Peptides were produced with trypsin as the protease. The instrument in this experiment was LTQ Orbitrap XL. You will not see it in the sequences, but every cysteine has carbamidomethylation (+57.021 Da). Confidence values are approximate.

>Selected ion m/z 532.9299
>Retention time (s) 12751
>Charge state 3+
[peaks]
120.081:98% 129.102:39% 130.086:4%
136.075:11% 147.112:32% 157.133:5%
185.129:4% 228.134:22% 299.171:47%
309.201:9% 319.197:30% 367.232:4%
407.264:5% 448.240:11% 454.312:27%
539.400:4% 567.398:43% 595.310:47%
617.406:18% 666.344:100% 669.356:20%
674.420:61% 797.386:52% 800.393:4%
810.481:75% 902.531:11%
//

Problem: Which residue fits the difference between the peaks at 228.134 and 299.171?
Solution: That is a gap of 71.037, so it matches alanine (A) (residue mass 71.037).

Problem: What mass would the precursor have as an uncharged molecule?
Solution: 1595.768 Da. Working: subtract the proton mass 1.00728 from the m/z, then multiply by 3.

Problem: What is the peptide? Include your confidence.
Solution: LNAIEQMMAFETAK
Certainty: 0.99

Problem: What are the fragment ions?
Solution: 147.112 y1 +K, 319.197 y3 +TA, 448.240 y4 +E, 595.310 y5 +F, 666.344 y6 +A, 797.386 y7 +M, 228.134 b2 +LN, 299.171 b3 +A, 669.356 b6 +IEQ, 800.393 b7 +M, 129.102 y1-18, 130.086 y1-17, 157.133 AI-28 internal, 185.129 AI internal, 120.081 immonium F
Probable second peptide in the scan: LRLALQDLGPIFIK/3 at m/z 533.00, with 407.264 y3, 454.312 b4, 567.398 b5, 617.406 y5, 674.420 y6, 810.481 b7, 902.531 y8